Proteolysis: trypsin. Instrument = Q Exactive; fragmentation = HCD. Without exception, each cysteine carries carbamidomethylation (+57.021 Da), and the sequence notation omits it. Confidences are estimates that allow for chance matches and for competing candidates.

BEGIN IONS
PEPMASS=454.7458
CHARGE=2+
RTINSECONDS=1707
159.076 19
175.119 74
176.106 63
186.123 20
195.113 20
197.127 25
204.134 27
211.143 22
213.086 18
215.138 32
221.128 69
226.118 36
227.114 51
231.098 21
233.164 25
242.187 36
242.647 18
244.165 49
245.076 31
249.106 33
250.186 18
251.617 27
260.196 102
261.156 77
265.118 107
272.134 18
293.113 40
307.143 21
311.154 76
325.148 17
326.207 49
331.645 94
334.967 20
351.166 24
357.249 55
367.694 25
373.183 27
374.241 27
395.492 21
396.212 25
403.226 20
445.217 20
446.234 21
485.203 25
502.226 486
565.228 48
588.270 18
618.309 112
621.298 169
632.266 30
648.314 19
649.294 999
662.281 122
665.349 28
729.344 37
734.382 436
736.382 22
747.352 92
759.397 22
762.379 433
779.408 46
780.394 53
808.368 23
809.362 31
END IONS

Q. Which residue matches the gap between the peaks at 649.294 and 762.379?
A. With a residue mass of 113.084, leucine or isoleucine (L/I) matches the gap of 113.085.

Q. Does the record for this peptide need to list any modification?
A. No, none.

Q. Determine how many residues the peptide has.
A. Its length is 7 residues.

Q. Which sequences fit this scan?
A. SREEFIK [90%]

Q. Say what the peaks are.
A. b5 at 649.294, b4 at 502.226, a6 at 734.382, b6 at 762.379, a5 at 621.298, y2 at 260.196, b2-NH3 at 227.114, y2-H2O at 242.187, b5-NH3 at 632.266, y5 at 665.349, b4++ at 251.617, b3 at 373.183, b4-NH3 at 485.203, precursor-NH3++ at 446.234, b5++ at 325.148